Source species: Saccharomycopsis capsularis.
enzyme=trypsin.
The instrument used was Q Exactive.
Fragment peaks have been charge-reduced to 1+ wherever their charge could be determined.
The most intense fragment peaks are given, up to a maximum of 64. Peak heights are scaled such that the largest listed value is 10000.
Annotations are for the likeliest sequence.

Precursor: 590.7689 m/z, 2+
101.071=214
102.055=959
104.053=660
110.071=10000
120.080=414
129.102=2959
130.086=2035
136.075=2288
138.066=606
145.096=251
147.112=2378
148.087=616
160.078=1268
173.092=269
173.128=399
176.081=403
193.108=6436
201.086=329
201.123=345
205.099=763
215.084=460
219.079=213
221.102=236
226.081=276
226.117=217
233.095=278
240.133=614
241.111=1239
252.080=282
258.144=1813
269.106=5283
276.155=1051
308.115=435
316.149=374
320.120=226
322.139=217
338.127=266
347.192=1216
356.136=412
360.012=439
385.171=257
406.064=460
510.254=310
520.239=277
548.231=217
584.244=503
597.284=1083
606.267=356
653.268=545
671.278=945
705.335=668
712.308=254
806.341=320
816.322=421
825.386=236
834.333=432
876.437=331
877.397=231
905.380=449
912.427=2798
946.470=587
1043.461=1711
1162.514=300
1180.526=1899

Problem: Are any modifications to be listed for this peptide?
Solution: No, none.

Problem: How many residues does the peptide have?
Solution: 10 residues long.

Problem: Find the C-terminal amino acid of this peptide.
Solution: That is lysine (K).

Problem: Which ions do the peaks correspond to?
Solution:
  104.053 imm M
  110.071 imm H
  129.102 y1-H2O+
  130.086 y1-NH3+
  136.075 imm Y
  147.112 y1+
  173.128 internal SL-CO
  201.123 internal SL
  219.079 internal MS
  241.111 a2+
  269.106 b2+
  316.149 y3-NH3+
  338.127 b3-H2O+
  356.136 b3+
  584.244 b5+
  597.284 y5+
  712.308 y6+
  825.386 y7+
  912.427 y8+
  1043.461 y9+
  1180.526 parent+

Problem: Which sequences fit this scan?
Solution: HMSLDTYADK [0.99]